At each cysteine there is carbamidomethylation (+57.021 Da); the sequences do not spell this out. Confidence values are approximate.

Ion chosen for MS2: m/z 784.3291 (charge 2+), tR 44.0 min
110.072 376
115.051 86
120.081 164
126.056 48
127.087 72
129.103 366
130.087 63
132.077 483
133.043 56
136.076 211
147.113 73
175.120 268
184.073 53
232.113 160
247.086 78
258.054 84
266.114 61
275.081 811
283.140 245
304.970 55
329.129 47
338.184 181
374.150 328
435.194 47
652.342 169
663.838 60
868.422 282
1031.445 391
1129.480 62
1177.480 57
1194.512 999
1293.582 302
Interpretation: NCVYM(+31.99)SESLNYR (90%)
Modified residues: dioxidation on M5
Share of listed intensity explained: 63%
Bond coverage: 7 of 11
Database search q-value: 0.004
Measured neutral mass: 1566.644 Da
Residues whose order the peaks leave open: N1-C2, S6-E7, S8-N10
Peaks accounted for:
mz,ion
133.043,C(cam) immonium
136.076,Y immonium
175.120,y1
247.086,a2
258.054,b2-NH3
275.081,b2
338.184,y2
374.150,b3
435.194,y3-NH3
652.342,y5
868.422,y7
1031.445,y8
1177.480,y9-NH3
1194.512,y9
1293.582,y10

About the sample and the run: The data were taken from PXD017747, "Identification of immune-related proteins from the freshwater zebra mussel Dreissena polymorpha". Organism of origin: Dreissena polymorpha. The proteins were cleaved with trypsin. Instrument used: Q Exactive HF.